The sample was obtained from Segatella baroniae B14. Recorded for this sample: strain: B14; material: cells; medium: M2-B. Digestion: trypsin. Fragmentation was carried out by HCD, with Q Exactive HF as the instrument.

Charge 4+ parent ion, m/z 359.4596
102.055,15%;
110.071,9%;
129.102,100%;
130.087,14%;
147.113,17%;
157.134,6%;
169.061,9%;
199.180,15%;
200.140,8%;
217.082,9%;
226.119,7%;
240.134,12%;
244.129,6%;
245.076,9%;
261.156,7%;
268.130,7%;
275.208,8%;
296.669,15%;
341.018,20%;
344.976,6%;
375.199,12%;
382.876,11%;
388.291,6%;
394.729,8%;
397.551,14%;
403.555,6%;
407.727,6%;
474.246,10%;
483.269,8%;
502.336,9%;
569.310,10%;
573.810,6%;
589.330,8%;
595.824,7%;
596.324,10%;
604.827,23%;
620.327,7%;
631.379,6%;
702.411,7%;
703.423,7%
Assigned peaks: 147.113 -> y1 +K, 261.156 -> y2 +N, 375.199 -> y3 +N, 589.330 -> y5 +TI, 569.310 -> y10++, 604.827 -> y11++ +A, 403.555 -> y11+++, 129.102 -> y1-H2O, 130.087 -> y1-NH3, 244.129 -> y2-NH3, 595.824 -> y11-H2O++, 199.180 -> a2, 110.071 -> Imm-H, 596.324 -> y11-H2O++ 13C
Proposed peptide: IIATRPGHTINNK, very high, 99%
Modified residues: none | Formula: C62H107N21O18 | Calculated mass: 1433.8103 Da | Bonds covered: 6 of 12 | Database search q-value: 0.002 | Organism: Segatella baroniae | Neutral mass: 1433.809 Da | Residues whose order the peaks leave open: T4-H8, T9-I10